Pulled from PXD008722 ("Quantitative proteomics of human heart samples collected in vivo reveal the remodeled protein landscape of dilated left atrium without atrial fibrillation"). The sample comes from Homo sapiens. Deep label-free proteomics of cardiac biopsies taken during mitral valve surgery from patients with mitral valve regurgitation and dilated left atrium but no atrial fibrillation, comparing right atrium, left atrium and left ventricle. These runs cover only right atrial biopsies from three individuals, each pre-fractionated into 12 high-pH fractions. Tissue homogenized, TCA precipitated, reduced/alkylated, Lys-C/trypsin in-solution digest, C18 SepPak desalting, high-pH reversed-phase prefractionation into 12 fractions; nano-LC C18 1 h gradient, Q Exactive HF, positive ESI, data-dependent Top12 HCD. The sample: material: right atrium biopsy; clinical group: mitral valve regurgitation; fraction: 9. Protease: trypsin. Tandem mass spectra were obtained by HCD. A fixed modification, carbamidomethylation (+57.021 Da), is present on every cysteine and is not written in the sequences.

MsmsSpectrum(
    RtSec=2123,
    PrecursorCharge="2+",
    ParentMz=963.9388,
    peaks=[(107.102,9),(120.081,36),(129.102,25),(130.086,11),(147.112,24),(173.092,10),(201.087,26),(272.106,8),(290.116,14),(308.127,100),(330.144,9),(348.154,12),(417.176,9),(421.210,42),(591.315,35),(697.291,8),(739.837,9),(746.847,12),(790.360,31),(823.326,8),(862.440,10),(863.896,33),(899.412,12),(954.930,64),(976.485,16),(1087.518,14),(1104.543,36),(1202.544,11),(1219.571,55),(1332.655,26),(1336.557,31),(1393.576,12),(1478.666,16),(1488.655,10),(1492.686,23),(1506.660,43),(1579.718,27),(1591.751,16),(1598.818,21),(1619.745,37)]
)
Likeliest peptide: unassigned
Measured neutral mass: 1925.863 Da